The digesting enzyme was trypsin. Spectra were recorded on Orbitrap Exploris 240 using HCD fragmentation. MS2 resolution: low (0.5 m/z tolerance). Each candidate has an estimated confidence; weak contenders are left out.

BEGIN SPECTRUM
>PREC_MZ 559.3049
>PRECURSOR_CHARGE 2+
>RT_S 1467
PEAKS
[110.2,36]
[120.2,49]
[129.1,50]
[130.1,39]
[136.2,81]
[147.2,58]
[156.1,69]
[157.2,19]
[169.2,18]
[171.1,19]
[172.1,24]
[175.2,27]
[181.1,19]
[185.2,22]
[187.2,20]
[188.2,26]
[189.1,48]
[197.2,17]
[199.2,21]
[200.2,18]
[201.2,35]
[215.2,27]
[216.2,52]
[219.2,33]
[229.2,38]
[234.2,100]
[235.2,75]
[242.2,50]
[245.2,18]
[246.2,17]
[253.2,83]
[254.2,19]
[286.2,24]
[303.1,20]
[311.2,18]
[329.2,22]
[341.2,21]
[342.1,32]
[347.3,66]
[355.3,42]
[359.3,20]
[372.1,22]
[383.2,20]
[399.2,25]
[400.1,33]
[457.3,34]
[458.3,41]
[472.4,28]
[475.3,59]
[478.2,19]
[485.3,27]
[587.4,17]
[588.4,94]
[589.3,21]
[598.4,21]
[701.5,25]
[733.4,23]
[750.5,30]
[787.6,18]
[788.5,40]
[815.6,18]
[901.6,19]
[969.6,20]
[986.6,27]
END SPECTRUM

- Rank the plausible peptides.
  MGNNLLQISK, 0.99

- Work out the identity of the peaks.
  y1-H2O 129.1, y1 147.2, b2-H2O 171.1, b2 189.1, y2 234.2, b3-NH3 286.2, b3 303.1, y3 347.3, b4-H2O 399.2, y4 475.3, y5 588.4, y5 isotope 589.3, y6 701.5, y7 815.6, y9 986.6